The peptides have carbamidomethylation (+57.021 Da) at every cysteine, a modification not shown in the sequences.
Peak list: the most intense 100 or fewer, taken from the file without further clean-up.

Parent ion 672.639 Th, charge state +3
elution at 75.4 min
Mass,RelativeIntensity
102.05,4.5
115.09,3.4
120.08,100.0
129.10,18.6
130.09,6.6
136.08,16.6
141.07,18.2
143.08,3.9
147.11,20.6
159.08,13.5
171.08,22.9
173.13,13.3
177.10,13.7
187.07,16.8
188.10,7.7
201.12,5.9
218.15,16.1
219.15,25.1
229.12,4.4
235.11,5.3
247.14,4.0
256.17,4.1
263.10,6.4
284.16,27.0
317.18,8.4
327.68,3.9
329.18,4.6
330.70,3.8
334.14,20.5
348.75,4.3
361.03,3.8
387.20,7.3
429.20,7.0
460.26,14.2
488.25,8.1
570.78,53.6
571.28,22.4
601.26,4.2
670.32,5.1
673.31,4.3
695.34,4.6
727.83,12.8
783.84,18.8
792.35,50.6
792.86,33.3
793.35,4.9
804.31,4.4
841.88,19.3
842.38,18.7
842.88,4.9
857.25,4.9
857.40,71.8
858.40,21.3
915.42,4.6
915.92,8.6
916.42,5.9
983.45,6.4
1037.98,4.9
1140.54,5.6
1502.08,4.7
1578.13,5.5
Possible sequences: {"ADFVEDQEVCKNYAEAK": "firm, 99%"}
Modified residues: only the fixed ones
Calculated mass: 2014.8942 Da
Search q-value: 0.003
Organism: Mus musculus
Measured neutral mass: 2014.895 Da
Stretches of unproven order: A1-D2, Q7-K11, N12-E15
Peak identities: 102.05 -> imm(E) | 120.08 -> imm(F) | 129.10 -> y1-H2O | 130.09 -> y1-NH3 | 136.08 -> imm(Y) | 147.11 -> y1 | 159.08 -> a2 | 187.07 -> b2 | 201.12 -> y2-NH3 | 218.15 -> y2 | 219.15 -> FV-CO internal | 229.12 -> VE internal | 235.11 -> YA internal | 247.14 -> FV internal | 263.10 -> DF internal | 329.18 -> y3-H2O | 334.14 -> b3 | 670.32 -> y11++ | 695.34 -> y6 | 727.83 -> y12++ | 783.84 -> y13-NH3++ | 792.35 -> y13++ | 792.86 -> y13++ isotope | 841.88 -> y14++ | 842.38 -> y14++ isotope | 842.88 -> y14++ 2nd isotope | 915.42 -> y15++ | 915.92 -> y15++ isotope | 916.42 -> y15++ 2nd isotope

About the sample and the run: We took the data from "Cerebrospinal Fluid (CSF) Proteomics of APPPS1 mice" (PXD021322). The sample is from Mus musculus. Conditions of this sample: material: cerebrospinal fluid; time: adult. Digest: trypsin. Instrument: Q Exactive (fragmentation by HCD).